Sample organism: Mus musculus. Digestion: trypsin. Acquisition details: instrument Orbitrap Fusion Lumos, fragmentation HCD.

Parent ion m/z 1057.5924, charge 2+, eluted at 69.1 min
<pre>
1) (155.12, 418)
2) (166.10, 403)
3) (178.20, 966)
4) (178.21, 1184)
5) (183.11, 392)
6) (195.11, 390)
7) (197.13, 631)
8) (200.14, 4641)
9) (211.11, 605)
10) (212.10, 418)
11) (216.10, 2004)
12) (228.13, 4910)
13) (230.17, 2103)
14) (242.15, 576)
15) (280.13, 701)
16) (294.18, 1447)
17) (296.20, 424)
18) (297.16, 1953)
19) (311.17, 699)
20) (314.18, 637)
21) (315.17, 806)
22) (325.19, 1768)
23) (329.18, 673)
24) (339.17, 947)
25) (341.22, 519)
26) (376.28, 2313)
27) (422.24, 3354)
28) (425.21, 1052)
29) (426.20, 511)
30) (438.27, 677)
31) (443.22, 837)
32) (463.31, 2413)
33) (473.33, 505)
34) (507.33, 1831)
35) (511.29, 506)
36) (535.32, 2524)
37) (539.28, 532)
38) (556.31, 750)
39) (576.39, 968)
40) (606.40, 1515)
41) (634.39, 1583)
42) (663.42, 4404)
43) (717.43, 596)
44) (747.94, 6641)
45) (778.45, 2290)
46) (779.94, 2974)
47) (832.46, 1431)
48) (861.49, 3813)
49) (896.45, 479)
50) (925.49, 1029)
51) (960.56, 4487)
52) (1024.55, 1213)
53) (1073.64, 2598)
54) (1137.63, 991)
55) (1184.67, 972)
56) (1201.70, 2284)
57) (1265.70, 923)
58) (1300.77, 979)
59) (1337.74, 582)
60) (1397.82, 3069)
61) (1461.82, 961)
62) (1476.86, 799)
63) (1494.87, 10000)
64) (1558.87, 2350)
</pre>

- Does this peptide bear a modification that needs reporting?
  Yes, this peptide has oxidation on M12 and a TMT 6/10/11-plex tag on K17.

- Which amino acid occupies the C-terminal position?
  Lysine (K).

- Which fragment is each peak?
  200.14 a2
211.11 b2-NH3
228.13 b2
230.17 intact tag
294.18 internal-PPV
297.16 b3-H2O
311.17 internal-LSQ-H2O
315.17 b3
325.19 internal-PVQ
329.18 internal-LSQ
341.22 internal-VQI
376.28 y1
422.24 internal-PPVQ
425.21 b4-H2O
426.20 b4-NH3
438.27 internal-PVQI
443.22 b4
463.31 y2
535.32 internal-PPVQI
539.28 b5-NH3
556.31 b5
576.39 y3
634.39 internal-PPVQIV
663.42 y4
747.94 y12-CH4SO++
778.45 y5
779.94 y12++
832.46 b8-NH3
861.49 y6-CH4SO
925.49 y6
960.56 y7-CH4SO
1024.55 y7
1073.64 y8-CH4SO
1137.63 y8
1201.70 y9-CH4SO
1265.70 y9
1300.77 y10-CH4SO
1397.82 y11-CH4SO
1461.82 y11
1494.87 y12-CH4SO
1558.87 y12

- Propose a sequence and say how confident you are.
  NLSQLPPVQIVM[+15.9949]DSLSK[+229.1629] (confident, 99%)

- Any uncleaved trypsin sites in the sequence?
  No.